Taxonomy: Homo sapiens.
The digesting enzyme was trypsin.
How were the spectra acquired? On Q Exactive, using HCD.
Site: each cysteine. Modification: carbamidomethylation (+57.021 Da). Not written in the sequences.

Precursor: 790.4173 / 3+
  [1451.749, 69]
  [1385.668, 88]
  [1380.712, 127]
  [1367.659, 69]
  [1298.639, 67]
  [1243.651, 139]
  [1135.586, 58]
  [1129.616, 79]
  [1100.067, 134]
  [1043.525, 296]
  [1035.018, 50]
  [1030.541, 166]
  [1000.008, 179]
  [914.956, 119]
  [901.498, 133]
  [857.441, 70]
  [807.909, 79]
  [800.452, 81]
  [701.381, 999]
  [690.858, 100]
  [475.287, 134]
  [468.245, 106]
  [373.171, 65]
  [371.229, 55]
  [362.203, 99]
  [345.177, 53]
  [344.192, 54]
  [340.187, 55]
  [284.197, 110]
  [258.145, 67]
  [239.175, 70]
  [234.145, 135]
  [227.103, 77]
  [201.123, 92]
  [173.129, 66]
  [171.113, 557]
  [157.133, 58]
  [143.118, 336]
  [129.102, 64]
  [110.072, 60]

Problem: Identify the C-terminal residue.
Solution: It is lysine (K).

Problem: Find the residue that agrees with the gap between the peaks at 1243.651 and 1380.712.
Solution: The two peaks differ by 137.061; this matches histidine (H), residue mass 137.059.

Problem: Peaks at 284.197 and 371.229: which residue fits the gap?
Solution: Gap: 87.032 | Match: serine (S) | Residue mass: 87.032

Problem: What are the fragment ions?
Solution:
234.145,y2
362.203,y3
475.287,y4
701.381,y6
800.452,y7
901.498,y8
1030.541,y9
1129.616,y10
1243.651,y11
1380.712,y12
690.858,y12²⁺
1451.749,y13
807.909,y14²⁺
857.441,y15²⁺
914.956,y16²⁺
1000.008,y18²⁺
1043.525,y19²⁺
1100.067,y20²⁺
1135.586,y21²⁺
171.113,b2
284.197,b3
371.229,b4
129.102,y1-H2O
344.192,y3-H2O
345.177,y3-NH3
1035.018,y19-NH3²⁺
143.118,a2
173.129,int LS-CO
201.123,int LS
227.103,int PE
258.145,int LSG
340.187,int PEL
373.171,int SGLD
468.245,int PELQ
110.072,immonium H

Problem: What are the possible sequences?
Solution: VALSGLDVYAHNVETVPELQSK (very high)

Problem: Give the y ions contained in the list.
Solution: y2, y3, y4, y6, y7, y8, y9, y10, y11, y12, y13, y14, y15, y16, y18, y19, y20 and y21.

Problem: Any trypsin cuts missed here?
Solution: The peptide contains none.